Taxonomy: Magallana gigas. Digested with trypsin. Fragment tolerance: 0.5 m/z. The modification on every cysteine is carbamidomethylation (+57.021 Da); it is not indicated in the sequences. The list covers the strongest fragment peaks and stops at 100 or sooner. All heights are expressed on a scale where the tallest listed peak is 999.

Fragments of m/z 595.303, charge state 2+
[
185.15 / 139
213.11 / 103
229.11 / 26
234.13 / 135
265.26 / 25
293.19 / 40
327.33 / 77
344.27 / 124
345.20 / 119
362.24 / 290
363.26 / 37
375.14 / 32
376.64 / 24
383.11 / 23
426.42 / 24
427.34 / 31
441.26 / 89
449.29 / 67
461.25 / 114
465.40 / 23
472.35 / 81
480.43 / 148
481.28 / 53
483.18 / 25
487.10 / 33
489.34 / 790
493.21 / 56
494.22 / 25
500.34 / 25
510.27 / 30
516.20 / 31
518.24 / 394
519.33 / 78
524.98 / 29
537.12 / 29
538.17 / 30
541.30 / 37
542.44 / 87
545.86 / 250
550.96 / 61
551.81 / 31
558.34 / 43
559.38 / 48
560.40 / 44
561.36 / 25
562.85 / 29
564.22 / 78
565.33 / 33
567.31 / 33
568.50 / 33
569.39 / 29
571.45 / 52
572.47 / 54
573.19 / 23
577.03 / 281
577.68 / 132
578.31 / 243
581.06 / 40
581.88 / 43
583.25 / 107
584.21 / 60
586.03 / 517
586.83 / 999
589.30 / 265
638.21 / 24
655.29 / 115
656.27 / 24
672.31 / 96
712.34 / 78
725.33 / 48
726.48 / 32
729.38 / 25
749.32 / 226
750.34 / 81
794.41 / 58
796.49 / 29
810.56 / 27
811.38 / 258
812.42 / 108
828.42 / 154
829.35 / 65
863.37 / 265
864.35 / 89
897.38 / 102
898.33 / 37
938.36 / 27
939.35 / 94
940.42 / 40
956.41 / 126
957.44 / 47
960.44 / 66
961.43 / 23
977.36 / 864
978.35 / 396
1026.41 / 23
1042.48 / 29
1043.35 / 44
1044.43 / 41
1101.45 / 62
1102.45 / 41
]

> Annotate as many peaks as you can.
234.13 is y(2)+ +SK, 362.24 is y(3)+ +Q, 461.25 is y(4)+ +V, 518.24 is y(5)+ +G, 589.30 is y(6)+ +A, 749.32 is y(7)+ +C, 863.37 is y(8)+ +N, 977.36 is y(9)+ +N, 489.34 is y(9)++, 545.86 is y(10)++ +I, 213.11 is b(2)+ +VI, 441.26 is b(4)+ +NN, 672.31 is b(6)+ +CA, 729.38 is b(7)+ +G, 828.42 is b(8)+ +V, 956.41 is b(9)+ +Q, 500.34 is y(5)-H2O+, 960.44 is y(9)-NH3+, 583.25 is b(5)-H2O+, 655.29 is b(6)-NH3+, 712.34 is b(7)-NH3+, 811.38 is b(8)-NH3+, 938.36 is b(9)-H2O+, 939.35 is b(9)-NH3+, 1026.41 is b(10)-NH3+, 185.15 is a(2)+, 586.03 is precursor-H2O++, 363.26 is y(3)+ M+1, 519.33 is y(5)+ M+1, 656.27 is b(6)-NH3+ M+1, 750.34 is y(7)+ M+1, 812.42 is b(8)-NH3+ M+1, 829.35 is b(8)+ M+1, 864.35 is y(8)+ M+1, 940.42 is b(9)-NH3+ M+1, 957.44 is b(9)+ M+1, 961.43 is y(9)-NH3+ M+1, 978.35 is y(9)+ M+1

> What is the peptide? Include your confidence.
VINNCAGVQSK
Certainty: very strong
Also possible: n/a

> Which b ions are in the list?
b2, b4, b6, b7, b8 and b9.

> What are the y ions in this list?
y2, y3, y4, y5, y6, y7, y8, y9 and y10.

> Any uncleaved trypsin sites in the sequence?
Zero missed sites.

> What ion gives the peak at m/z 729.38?
Identity of m/z 729.38: b(7)+ - the first 7 residues (VINNCAG), charge 1+.